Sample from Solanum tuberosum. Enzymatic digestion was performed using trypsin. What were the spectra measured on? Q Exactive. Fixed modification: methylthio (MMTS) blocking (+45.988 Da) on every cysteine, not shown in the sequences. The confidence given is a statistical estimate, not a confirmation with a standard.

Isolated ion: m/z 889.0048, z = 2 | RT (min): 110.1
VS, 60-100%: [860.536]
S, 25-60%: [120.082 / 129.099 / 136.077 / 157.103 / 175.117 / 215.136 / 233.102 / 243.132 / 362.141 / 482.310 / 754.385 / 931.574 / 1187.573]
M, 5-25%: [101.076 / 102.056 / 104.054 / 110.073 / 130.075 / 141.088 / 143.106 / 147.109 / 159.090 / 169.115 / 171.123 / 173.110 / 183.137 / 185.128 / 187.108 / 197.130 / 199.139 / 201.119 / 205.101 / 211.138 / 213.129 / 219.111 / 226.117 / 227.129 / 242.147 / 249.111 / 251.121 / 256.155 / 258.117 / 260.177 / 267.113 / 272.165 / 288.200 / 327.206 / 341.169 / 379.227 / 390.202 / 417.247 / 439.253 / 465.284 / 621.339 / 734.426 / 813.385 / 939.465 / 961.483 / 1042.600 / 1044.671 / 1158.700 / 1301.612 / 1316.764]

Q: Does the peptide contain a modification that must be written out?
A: No modification to report.

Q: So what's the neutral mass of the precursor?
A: 1775.995 Da = 2 × (m/z − 1.00728).

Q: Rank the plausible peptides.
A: IEFAGTNIAPPALPPIR
Certainty: 99%

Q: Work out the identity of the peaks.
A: 175.117: y1, 288.200: y2, 482.310: y4, 860.536: y8, 931.574: y9, 1044.671: y10, 1158.700: y11, 1316.764: y13, 243.132: b2, 390.202: b3, 465.284: y4-NH3, 215.136: a2, 102.056: imm E, 120.082: imm F
Likely co-fragmented peptide: TMEINPENAIMDELR, 2+, precursor 888.42. Ions: 417.247: y3, 961.483: y8, 1187.573: y10, 1301.612: y11